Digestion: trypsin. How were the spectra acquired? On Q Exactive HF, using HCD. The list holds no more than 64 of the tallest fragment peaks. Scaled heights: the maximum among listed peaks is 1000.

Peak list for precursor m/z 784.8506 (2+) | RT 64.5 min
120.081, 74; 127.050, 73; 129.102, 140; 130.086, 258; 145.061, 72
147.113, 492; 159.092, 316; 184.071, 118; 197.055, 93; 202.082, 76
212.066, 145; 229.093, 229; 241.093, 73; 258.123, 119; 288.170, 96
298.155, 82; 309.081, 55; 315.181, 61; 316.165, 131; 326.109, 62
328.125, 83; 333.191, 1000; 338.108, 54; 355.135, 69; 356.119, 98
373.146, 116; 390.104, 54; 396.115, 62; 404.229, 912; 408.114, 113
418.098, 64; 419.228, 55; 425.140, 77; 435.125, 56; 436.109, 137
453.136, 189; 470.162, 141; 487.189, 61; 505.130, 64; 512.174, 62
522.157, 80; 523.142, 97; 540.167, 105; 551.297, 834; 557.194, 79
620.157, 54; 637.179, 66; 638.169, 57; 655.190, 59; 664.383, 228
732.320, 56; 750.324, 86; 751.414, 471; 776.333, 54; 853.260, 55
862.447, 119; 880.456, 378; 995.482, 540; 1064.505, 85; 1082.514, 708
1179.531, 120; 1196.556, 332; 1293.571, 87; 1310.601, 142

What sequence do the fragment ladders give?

The precursor appears at m/z 784.8506 with charge 2+; its neutral mass is 1567.687 Da.

For the y series, read from the C-terminus and start from water plus a proton (19.018):
y1 147.113: +128.095 = K
y2 333.191: +186.078 = W
y3 404.229: +71.038 = A
y4 551.297: +147.068 = F
y5 664.383: +113.086 = L/I
y6 751.414: +87.031 = S
y7 880.456: +129.042 = E
y8 995.482: +115.026 = D
y9 1082.514: +87.032 = S
y10 1196.556: +114.042 = N
y11 1310.601: +114.045 = N
From the last y ion up to MH+: 258.09 = possibly E + E

Reading from the N-terminal end, the b series starts at a proton (1.007):
b2 145.061: +144.054 = a gap that fits G + S (order open)
b4 373.146: +228.085 = a gap that fits M + P, or N + N (order open)
b5 487.189: +114.043 = N

Joining the ladders at b 145.061 and y 1310.601: 114.04 = N

The steps fix [gap 144.054]NNNSDESLFAWK, where a mass stands for residues that they leave open. I and L are not distinguished.

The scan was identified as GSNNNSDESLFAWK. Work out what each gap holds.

144.054 = GS (calculated 144.053)
Calculated mass 1567.690 Da; observed 1567.687 Da.

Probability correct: 0.99
Fragment matches:
147.113,y1
333.191,y2
404.229,y3
551.297,y4
664.383,y5
751.414,y6
880.456,y7
995.482,y8
1082.514,y9
1196.556,y10
1310.601,y11
145.061,b2
373.146,b4
487.189,b5
129.102,y1-H2O
130.086,y1-NH3
315.181,y2-H2O
316.165,y2-NH3
862.447,y7-H2O
1064.505,y9-H2O
1179.531,y10-NH3
1293.571,y11-NH3
127.050,b2-H2O
241.093,b3-H2O
355.135,b4-H2O
356.119,b4-NH3
470.162,b5-NH3
557.194,b6-NH3
776.333,prec-NH3(2+)
184.071,SN-H2O internal
202.082,SN internal
229.093,NN internal
258.123,AW internal
419.228,SLFA internal
120.081,imm. F
159.092,imm. W